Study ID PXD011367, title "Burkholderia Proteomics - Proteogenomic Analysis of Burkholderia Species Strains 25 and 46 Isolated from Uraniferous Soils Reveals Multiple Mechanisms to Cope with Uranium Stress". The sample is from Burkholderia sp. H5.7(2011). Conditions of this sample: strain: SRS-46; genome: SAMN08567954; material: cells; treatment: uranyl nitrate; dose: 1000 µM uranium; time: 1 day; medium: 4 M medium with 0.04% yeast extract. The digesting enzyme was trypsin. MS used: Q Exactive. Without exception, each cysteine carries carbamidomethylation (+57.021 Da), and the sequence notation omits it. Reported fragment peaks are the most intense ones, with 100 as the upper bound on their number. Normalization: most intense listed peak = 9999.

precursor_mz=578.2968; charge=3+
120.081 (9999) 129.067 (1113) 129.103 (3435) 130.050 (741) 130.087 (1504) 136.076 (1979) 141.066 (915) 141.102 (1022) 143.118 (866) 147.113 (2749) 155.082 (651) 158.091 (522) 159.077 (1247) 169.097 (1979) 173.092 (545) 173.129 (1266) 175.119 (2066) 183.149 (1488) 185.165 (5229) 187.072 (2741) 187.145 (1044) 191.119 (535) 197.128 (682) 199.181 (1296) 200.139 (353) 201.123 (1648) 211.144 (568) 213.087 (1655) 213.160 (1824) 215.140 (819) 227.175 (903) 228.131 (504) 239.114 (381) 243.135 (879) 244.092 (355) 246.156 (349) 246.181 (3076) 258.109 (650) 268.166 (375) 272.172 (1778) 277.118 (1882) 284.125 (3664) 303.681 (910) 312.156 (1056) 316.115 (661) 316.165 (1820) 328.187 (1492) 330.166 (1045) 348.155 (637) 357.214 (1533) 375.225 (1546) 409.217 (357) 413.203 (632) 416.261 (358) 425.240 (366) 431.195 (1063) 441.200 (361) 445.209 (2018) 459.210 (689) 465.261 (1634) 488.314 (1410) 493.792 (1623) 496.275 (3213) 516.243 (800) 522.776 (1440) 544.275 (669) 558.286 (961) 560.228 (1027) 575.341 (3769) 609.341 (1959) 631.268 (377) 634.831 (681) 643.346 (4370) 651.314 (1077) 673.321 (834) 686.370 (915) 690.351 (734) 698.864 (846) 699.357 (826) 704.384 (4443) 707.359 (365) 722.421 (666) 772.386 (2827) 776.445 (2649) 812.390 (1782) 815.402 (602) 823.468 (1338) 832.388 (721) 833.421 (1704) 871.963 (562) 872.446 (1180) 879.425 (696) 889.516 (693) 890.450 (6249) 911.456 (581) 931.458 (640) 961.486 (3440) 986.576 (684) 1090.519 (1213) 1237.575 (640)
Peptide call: LVDPAFEAGEESLEVK [99%]
Precursor error: +6.8 ppm
Matched intensity: 66%
Bonds covered: 14 of 15
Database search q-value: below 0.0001
Peak assignments: 120.08 is imm. F, 129.07 is int(AG), 129.10 is y1-H2O, 130.09 is y1-NH3, 141.10 is int(PA-CO), 147.11 is y1, 159.08 is int(GE-CO), 169.10 is int(PA), 173.13 is int(SL-CO), 185.17 is a2, 187.07 is int(GE), 201.12 is int(SL), 213.09 is int(DP), 213.16 is b2, 215.14 is int(LE-CO), 243.14 is int(LE), 246.18 is y2, 258.11 is int(EAG), 277.12 is int(FE), 284.13 is int(DPA), 312.16 is int(VDP), 316.12 is int(GEE), 316.17 is int(PAF), 328.19 is b3, 330.17 is int(ESL), 348.16 is int(AFE), 357.21 is y3-H2O, 375.23 is y3, 425.24 is b4, 431.20 is int(DPAF), 445.21 is int(PAFE), 459.21 is int(EESL), 488.31 is y4, 496.28 is b5, 516.24 is int(PAFEA), 575.34 is y5, 643.35 is b6, 686.37 is y6-H2O, 704.38 is y6, 772.39 is b7, 833.42 is y7, 890.45 is y8, 961.49 is y9, 1090.52 is y10